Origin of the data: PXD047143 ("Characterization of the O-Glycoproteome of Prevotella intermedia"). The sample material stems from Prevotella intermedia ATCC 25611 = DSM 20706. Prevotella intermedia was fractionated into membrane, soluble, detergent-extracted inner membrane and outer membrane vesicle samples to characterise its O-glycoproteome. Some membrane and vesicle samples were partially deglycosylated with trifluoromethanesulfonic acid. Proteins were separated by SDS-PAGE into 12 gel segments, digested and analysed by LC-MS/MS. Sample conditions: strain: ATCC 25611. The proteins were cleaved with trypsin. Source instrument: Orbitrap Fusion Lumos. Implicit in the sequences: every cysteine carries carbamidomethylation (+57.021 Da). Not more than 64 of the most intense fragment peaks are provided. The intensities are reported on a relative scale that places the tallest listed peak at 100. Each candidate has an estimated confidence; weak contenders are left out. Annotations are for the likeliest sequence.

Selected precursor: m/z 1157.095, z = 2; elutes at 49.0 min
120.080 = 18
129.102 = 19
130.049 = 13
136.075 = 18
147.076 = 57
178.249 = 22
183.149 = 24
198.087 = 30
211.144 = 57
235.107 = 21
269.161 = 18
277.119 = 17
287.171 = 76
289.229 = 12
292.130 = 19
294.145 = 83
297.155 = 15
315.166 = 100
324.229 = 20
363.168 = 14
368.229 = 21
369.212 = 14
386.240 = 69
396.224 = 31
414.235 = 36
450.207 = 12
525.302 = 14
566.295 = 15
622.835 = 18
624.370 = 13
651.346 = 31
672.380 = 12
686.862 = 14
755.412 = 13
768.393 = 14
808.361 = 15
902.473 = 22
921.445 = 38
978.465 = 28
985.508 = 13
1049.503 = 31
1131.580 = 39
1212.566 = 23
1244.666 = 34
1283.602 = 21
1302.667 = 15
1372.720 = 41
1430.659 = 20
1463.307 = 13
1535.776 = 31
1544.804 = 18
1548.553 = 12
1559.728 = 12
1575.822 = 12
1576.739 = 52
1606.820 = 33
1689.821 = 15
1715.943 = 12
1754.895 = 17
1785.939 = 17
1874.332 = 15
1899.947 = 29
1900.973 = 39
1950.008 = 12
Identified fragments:
147.076,y1 +Q
294.145,y2 +F
1576.739,y14
1689.821,y15 +I
1899.947,y17 +PI
315.166,b4
414.235,b5 +V
624.370,b7 +PI
1544.804,b15
1785.939,b18 +LGA
130.049,y1-17
277.119,y2-17
198.087,b3-18
297.155,b4-18
396.224,b5-18
287.171,a4
386.240,a5
292.130,internal-GAY
324.229,internal-PII
363.168,internal-GAYA
450.207,internal-PNHT
672.380,internal-PIIPNH
120.080,F immonium
136.075,Y immonium
First choice: GTGVVPIIPNHTETQLGAYAFQ
Certainty: 90%
Competing matches: none
PTMs: none
Share of listed intensity explained: 47%
Bonds covered: 8 of 21
Termini: one end was not made by the enzyme
Residues whose order the peaks leave open: G1-V4, P6-I7, P9-Q15, L16-A18, Y19-A20